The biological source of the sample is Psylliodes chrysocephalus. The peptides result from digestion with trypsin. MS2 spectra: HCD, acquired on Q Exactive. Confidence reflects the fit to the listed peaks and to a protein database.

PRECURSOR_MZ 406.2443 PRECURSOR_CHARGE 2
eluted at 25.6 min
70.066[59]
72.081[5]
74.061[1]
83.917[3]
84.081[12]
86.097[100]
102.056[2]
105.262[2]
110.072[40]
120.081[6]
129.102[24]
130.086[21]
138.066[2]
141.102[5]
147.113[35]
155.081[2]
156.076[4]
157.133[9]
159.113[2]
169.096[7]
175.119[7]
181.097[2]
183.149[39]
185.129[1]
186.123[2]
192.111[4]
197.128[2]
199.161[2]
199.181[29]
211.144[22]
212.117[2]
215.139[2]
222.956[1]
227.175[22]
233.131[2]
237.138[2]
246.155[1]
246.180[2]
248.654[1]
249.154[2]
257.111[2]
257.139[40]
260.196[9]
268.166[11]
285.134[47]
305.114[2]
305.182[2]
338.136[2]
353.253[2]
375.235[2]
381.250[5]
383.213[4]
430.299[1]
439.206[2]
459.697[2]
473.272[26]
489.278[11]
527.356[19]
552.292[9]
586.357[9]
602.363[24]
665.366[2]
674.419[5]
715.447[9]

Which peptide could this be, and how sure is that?
HFPGLLK
Assignment confidence: firm

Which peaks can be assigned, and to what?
{"147.113": "y1", "260.196": "y2", "430.299": "y4", "527.356": "y5", "674.419": "y6", "285.134": "b2", "439.206": "b4", "552.292": "b5", "665.366": "b6", "129.102": "y1-H2O", "130.086": "y1-NH3", "257.139": "a2", "155.081": "PG internal", "199.181": "LL-CO internal", "227.175": "LL internal", "268.166": "PGL internal", "381.250": "PGLL internal", "70.066": "P immonium", "84.081": "K-NH3 immonium", "86.097": "L/I immonium", "110.072": "H immonium", "120.081": "F immonium"}

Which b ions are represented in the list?
b2, b4, b5 and b6.